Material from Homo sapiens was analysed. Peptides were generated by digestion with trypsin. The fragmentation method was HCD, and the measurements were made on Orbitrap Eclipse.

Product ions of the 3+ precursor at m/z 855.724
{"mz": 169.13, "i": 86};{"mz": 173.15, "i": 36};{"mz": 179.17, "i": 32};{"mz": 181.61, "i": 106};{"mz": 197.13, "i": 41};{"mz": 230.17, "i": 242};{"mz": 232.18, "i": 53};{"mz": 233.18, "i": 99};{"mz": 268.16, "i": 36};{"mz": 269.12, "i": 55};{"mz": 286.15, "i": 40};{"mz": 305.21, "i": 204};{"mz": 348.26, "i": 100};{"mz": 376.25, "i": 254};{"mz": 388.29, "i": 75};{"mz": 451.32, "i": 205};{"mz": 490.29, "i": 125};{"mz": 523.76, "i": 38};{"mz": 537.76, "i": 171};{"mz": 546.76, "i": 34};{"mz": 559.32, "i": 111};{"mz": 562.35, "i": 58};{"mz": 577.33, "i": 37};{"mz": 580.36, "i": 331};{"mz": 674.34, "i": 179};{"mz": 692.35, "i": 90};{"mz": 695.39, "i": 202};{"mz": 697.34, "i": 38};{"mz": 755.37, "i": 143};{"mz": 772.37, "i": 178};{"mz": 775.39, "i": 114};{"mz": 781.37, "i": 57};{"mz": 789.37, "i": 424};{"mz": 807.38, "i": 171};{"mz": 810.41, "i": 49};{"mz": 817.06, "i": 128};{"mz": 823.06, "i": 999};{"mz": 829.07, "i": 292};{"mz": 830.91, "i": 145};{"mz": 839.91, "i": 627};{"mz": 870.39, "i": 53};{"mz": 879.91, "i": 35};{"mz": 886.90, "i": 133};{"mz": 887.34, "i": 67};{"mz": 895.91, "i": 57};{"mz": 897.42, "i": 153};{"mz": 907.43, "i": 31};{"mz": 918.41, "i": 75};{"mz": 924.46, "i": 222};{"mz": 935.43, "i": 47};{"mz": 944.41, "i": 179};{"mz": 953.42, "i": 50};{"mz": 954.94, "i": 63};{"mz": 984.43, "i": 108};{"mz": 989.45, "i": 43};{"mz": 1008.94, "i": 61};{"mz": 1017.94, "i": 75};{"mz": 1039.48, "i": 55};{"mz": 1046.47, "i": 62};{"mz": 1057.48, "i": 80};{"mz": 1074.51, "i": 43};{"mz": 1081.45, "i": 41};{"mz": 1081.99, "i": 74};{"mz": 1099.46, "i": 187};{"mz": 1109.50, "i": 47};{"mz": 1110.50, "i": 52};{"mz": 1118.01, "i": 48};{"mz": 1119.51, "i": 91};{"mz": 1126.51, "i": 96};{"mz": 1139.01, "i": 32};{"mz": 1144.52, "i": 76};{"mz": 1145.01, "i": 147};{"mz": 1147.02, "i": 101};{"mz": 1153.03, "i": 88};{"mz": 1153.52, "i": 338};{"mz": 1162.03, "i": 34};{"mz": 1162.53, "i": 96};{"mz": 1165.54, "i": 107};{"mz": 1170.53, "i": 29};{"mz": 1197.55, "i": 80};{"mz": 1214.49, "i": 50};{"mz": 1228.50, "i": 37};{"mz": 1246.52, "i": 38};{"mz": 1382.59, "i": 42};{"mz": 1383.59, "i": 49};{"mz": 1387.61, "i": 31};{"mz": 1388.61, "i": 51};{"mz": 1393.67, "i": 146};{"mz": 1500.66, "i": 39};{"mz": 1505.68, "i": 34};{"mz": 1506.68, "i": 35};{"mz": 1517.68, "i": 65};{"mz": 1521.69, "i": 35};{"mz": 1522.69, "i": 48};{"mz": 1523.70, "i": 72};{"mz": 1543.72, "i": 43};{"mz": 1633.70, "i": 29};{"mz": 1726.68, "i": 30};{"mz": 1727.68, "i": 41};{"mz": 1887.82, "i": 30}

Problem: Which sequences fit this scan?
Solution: (tmtpro)-ANS(ph)DDERPVASDNDDEK(tmtpro) [high, 99%]

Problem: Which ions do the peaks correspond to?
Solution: 823.06 p-H3PO4^3, 839.91 y12^2, 789.37 b5-H3PO4, 580.36 y2, 376.25 b1, 924.46 y5, 451.32 y1, 305.21 cleaved tag, 695.39 y3, 944.41 b15-H3PO4^2, 674.34 b4-H3PO4, 772.37 b12-H3PO4^2, 537.76 b7-H3PO4^2, 897.42 y13^2, 1393.67 y10, 830.91 y12-H2O^2, 886.90 b14-H3PO4^2, 490.29 b2, 775.39 y11^2, 559.32 b3-H3PO4, 348.26 a1, 1126.51 y7, 169.13 int PV-CO, 1197.55 y8, 918.41 b6-H3PO4, 887.34 b5, 954.94 y14^2, 1046.47 y16-H3PO4^2, 1008.94 b16-H3PO4^2, 562.35 y2-H2O, 1039.48 y6, 1110.50 y7-NH3 iso1, 810.41 y4, 1109.50 y7-NH3, 1074.51 b7-H3PO4, 989.45 y15-H3PO4^2, 1543.72 b12-H3PO4, 197.13 int PV, 286.15 int ER, 697.34 y10^2, 268.16 int PVA, 907.43 y5-NH3, 1887.82 b15-H3PO4

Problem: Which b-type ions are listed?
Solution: b1, b2 and b5.